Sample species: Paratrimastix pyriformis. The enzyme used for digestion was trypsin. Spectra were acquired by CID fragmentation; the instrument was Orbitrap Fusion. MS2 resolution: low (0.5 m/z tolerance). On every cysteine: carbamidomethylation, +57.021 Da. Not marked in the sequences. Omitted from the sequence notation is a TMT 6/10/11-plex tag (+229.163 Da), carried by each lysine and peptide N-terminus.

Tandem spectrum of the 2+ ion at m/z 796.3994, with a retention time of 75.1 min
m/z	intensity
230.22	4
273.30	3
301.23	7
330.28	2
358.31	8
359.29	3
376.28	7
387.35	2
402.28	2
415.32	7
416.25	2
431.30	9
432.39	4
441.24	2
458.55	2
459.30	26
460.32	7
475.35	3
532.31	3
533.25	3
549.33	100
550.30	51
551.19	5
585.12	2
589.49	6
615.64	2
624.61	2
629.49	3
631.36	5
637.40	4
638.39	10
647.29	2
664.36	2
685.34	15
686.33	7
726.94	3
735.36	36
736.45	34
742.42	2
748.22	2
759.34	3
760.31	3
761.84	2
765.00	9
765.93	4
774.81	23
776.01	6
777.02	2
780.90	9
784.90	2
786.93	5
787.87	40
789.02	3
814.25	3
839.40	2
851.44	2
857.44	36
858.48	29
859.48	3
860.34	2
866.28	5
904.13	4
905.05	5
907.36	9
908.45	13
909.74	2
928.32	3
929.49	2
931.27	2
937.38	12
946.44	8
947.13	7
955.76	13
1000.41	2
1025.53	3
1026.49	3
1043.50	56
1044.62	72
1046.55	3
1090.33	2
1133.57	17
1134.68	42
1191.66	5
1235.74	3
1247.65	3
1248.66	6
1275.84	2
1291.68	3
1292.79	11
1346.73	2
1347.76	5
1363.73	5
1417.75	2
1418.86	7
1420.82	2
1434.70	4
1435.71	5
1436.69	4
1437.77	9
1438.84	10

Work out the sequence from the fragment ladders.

The 2+ precursor ion, m/z 796.3994, has neutral mass 1590.784 Da.

Reading the y ions from the C-terminus, with water plus a proton (19.018) as the start:
y(n) 402.28: +383.26 = an unread stretch
y(n) 549.33: +147.05 = F
y(n) 664.36: +115.03 = D
y(n) 735.36: +71.00 = A
y(n) 907.36: +172.00 = a gap that may be A + T, or D + G (this step gives no order)
y(n) 1133.57: +226.21 = a gap that may be E + P, or L/I + L/I (this step gives no order)
y(n) 1291.68: +158.11 = a gap that may be A + S, or G + T (this step gives no order)
From the last y ion to the whole peptide (MH+): 300.11 = A with the terminal +229.16

The b-ion series, read from the N-terminus, with a start of 1.007 (one proton):
b1 301.23: +300.22 = A with the terminal +229.16
b2 358.31: +57.08 = G
b3 459.30: +100.99 = T
b5 685.34: +226.04 = a gap that may be E + P, or L/I + L/I (this step gives no order)
b6 742.42: +57.08 = G
b7 857.44: +115.02 = D
b(n) 1043.50: +186.06 = a gap that may be W, or A + D, or E + G, or S + V (this step gives no order)
b(n) 1247.65: +204.15 = a gap that may be F + G, or G + M(+15.99) (this step gives no order)
b(n) 1346.73: +99.08 = V
b(n) 1417.75: +71.02 = A
MH+ - H2O - last b ion: 156.03 = R

Joining the ladders at b 1247.65 and y 402.28: 57.13 = G

Reading, N- to C-terminus: AGT<gap 226.04>GDADFGVAR (unresolved stretches are given as masses).

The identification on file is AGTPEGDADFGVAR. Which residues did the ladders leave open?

226.04 Da is PE, whose residues add up to 226.095.
Its calculated mass is 1590.784 Da, and the precursor gives 1590.784.

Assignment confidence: near certain, 99%
Peak assignments:
549.33  y_5
1043.50  b_9
787.87  precursor-H2O²⁺
857.44  b_7
735.36  y_7
459.30  b_3
1133.57  y_11
685.34  b_5
907.36  y_9
431.30  a_3
358.31  b_2
460.32  b_3 isotope
686.33  b_5 isotope
301.23  b_1
273.30  a_1
532.31  y_5-NH3
1291.68  y_13
1025.53  b_9-H2O
1247.65  b_11
402.28  y_4
664.36  y_6
742.42  b_6
330.28  a_2
1417.75  b_13
441.24  b_3-H2O
839.40  b_7-H2O
1346.73  b_12